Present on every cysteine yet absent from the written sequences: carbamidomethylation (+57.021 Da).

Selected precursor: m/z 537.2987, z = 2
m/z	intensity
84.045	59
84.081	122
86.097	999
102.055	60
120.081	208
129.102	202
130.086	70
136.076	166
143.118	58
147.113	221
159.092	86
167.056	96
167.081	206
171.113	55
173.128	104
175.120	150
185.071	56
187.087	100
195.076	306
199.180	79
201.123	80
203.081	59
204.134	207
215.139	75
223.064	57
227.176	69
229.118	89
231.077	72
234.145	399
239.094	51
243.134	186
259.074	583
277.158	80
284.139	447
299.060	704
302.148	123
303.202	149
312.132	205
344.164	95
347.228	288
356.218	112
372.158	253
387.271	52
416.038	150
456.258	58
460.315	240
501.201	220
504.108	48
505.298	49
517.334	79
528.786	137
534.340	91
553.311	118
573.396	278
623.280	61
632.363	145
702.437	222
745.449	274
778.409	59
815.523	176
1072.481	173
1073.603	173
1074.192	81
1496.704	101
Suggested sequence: [-17.0265]-QM[+15.9949]LELLLSK (99%)
Modifications: cyclisation to pyroglutamate on the N-terminus and oxidation on M2
Formula: C48H84N10O15S
Monoisotopic mass: 1072.5838 Da
Error: -0.9 ppm
Intensity explained: 53%
Cleavages seen: 7 of 8
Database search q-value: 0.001
Residues whose order the peaks leave open: Q1-M2
Ion assignments:
86.097,L/I immonium
259.074,b2+
234.145,y2+
195.076,b2-CH4SO+
347.228,y3+
573.396,y5+
372.158,b3+
460.315,y4+
702.437,y6+
147.113,y1+
501.201,b4+
129.102,y1-H2O+
243.134,internal-LE
815.523,y7+
528.786,p-NH3++
84.081,K-NH3 immonium
356.218,internal-LEL
173.128,internal-LS-CO
344.164,a3+
201.123,internal-LS
199.180,internal-LL-CO
215.139,internal-LE-CO
231.077,a2+
130.086,y1-NH3+
227.176,internal-LL
102.055,E immonium
84.045,a1+
505.298,p-CH4SO++

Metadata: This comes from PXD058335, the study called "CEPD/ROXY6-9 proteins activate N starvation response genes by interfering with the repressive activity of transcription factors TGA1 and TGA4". Sample source (organism): Arabidopsis thaliana. Conditions of this sample: strain: Col-0; material: root; treatment: biotin 150 µM, 1 h; extract: streptavidin pull-down of biotinylated proteins. Proteins were subjected to digestion with trypsin. Spectrometer: Q Exactive HF. Charge deconvolution was applied to those fragments whose charge was readable.